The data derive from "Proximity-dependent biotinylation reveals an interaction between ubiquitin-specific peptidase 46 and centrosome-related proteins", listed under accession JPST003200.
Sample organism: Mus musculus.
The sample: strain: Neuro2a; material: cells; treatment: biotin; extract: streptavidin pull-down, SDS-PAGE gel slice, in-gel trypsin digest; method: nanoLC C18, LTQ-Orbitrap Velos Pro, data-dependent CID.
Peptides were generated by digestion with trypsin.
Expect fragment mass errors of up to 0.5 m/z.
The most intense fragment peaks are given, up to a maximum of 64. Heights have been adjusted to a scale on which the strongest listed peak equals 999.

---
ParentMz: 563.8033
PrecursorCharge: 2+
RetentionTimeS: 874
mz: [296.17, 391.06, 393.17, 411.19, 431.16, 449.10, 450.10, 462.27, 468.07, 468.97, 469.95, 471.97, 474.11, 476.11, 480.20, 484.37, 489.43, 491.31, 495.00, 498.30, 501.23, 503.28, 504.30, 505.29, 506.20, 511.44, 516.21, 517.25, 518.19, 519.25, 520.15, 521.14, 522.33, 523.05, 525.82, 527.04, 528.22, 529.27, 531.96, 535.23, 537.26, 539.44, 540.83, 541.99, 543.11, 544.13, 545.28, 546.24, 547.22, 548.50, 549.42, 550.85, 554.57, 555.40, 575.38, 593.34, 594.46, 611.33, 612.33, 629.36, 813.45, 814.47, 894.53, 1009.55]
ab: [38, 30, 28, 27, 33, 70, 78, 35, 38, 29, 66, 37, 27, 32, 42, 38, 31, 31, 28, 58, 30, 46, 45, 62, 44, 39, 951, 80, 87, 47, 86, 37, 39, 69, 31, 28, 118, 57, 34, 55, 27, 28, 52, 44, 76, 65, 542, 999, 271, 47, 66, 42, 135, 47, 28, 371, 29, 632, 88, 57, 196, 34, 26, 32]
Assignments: 516.21 = y5 | 611.33 = b6 | 593.34 = b6-H2O | 813.45 = y8 | 554.57 = precursor-H2O++ | 612.33 = b6 13C | 517.25 = y5 13C | 629.36 = y6 | 480.20 = b5-H2O | 296.17 = b3-H2O | 814.47 = y8 13C | 1009.55 = b10 | 594.46 = b6-H2O 13C | 393.17 = b4-H2O | 411.19 = b4 | 894.53 = b9
Peptide: ISIPSLPADDV
Chance of being right: 99%
Mods: none
Molecular formula: C50H83N11O18
Precursor error: +0.3 ppm
Backbone bonds with an ion: 6 of 10
Source protein: Protein WWC2 (Wwc2, Q6NXJ0)
Protein's organism: Mus musculus
Precursor neutral mass: 1125.592 Da